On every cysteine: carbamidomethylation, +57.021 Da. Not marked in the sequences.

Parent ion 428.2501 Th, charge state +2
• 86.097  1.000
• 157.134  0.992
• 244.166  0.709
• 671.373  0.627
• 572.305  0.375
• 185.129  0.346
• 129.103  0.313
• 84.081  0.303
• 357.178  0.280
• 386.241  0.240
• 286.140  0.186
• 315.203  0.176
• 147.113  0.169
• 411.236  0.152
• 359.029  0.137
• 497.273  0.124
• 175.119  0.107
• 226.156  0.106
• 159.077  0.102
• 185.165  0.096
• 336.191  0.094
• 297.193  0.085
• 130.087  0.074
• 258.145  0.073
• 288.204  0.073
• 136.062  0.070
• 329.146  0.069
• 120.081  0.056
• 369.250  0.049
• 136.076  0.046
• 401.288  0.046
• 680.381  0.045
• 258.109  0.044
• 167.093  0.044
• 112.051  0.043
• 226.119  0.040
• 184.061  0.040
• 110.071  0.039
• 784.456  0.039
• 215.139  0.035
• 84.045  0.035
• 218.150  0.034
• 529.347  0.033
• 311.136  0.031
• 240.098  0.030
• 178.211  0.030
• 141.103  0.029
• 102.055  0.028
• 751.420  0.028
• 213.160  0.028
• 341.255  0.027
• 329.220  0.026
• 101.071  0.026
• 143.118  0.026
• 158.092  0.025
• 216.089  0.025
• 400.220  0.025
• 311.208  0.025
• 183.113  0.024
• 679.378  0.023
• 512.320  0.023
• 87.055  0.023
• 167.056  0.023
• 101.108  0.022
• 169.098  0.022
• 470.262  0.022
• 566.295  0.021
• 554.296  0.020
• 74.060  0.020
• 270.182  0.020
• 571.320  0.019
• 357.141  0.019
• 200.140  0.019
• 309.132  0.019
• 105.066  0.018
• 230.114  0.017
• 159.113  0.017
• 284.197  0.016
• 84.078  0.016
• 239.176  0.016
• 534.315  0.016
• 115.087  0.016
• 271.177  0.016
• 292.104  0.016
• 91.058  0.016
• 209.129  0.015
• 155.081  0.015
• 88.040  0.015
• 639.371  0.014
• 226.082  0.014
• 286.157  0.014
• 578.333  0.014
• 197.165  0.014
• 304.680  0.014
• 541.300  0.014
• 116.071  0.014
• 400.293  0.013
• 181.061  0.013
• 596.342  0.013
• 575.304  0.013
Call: (ac)-NISAIAPK
Probability: 0.95
Mods: acetylation on the N-terminus | Elemental formula: C38H66N10O12 | Monoisotopic mass: 854.4862 Da | Explained intensity: 37% | Precursor neutral mass: 854.486 Da | Order not shown by the fragments: N1-S3, A4-I5
Interpreted peaks:
imm. L/I 86.097
y2 244.166
y1-H2O 129.103
imm. K-NH3 84.081
b3 357.178
y3 315.203
y1 147.113
y2-H2O 226.156
y3-H2O 297.193
y1-NH3 130.087
imm. N 87.055
imm. K 101.108
b5 541.300

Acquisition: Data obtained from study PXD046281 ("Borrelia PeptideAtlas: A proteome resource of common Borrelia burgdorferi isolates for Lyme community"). The material is from Borreliella burgdorferi. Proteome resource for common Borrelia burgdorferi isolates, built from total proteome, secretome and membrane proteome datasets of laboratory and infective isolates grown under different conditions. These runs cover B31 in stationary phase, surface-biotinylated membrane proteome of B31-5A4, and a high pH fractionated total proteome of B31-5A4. Sample conditions: run type: fraction series; strain: B31-5A4; extract: total proteome, high pH reversed-phase fractionation; fraction: fraction 3.